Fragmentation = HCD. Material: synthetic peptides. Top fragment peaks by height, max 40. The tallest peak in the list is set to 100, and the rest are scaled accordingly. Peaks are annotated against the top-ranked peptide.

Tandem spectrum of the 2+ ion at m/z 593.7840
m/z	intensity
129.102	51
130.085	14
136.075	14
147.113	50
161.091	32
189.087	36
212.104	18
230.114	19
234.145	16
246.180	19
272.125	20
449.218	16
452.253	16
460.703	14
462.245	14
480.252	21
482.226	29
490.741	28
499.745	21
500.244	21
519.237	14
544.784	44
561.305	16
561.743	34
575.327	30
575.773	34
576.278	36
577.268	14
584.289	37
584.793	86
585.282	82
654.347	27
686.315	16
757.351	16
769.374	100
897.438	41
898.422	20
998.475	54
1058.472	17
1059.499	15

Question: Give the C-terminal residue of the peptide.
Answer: It is lysine (K).

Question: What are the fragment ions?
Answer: 147.113 = y1, 234.145 = y2, 452.253 = y4, 654.347 = y6, 769.374 = y7, 897.438 = y8, 449.218 = y8++, 998.475 = y9, 499.745 = y9++, 189.087 = b2, 129.102 = y1-H2O, 130.085 = y1-NH3, 490.741 = y9-H2O++, 272.125 = b3-H2O, 161.091 = a2, 500.244 = y9++ M+1

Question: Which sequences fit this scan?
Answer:
* TSTQDTTAFSK (prob. 0.99)